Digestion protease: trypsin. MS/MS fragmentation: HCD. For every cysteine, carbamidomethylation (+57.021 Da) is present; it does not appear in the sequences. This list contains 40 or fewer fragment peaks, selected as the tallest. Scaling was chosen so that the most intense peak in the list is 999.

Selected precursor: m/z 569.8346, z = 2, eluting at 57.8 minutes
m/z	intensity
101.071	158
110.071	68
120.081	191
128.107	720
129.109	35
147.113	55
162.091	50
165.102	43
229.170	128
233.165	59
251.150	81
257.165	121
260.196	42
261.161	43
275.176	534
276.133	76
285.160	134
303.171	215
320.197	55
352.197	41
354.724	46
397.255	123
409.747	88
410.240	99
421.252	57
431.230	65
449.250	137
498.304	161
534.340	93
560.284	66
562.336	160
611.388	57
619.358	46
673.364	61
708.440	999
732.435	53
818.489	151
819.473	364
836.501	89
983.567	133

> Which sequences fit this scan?
(+42.01)-LFQPLTHLK
Certainty: confident
Not ruled out: none close

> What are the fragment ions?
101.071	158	immonium Q
110.071	68	immonium H
120.081	191	immonium F
128.107	720	a1
129.109	35	a1 M+1
147.113	55	y1
162.091	50	unknown
165.102	43	unknown
229.170	128	unknown
233.165	59	unknown
251.150	81	internal-HL
257.165	121	unknown
260.196	42	y2
261.161	43	unknown
275.176	534	a2
276.133	76	internal-FQ
285.160	134	b2-H2O
303.171	215	b2
320.197	55	unknown
352.197	41	internal-LTH
354.724	46	y6++
397.255	123	y3
409.747	88	y7-H2O++
410.240	99	y7-NH3++
421.252	57	unknown
431.230	65	b3
449.250	137	internal-PLTH
498.304	161	y4
534.340	93	unknown
560.284	66	unknown
562.336	160	internal-PLTHL
611.388	57	y5
619.358	46	unknown
673.364	61	unknown
708.440	999	y6
732.435	53	unknown
818.489	151	y7-H2O
819.473	364	y7-NH3
836.501	89	y7
983.567	133	y8

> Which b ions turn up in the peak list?
b2 and b3.

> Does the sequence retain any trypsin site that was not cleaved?
Zero.

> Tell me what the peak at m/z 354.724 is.
The annotation at m/z 354.724 is y6++, which stands for the last 6 residues (PLTHLK), charge 2+.